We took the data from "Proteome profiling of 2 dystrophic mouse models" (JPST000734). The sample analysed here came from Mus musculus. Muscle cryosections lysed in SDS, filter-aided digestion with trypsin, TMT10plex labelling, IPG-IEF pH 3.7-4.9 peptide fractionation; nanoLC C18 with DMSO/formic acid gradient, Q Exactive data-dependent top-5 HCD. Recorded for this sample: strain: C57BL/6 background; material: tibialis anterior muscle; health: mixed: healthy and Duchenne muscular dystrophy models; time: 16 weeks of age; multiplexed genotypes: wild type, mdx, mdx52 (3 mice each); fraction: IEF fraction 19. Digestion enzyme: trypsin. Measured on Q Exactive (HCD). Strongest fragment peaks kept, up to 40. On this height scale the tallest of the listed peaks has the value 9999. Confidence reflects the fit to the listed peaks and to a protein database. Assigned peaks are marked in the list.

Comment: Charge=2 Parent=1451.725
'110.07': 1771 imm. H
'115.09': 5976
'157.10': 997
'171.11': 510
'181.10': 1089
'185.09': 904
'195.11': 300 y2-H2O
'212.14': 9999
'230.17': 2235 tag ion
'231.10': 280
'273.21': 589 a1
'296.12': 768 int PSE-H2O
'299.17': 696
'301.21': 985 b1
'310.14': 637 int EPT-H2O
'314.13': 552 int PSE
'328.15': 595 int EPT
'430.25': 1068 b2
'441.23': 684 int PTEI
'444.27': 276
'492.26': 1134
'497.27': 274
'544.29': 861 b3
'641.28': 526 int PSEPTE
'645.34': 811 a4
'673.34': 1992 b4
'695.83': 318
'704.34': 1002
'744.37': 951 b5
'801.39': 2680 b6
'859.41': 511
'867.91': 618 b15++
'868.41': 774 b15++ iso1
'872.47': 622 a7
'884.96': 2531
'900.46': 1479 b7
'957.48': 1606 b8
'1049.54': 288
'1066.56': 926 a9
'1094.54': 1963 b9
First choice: [+229.1629]-AENEAGVGHPSEPTEILSIEDPTSPP
Confidence: 0.90
Could also be: none close
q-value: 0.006
Organism: Mus musculus
Precursor neutral mass: 2901.435 Da
Stretches of unproven order: P10-E15, I16-P26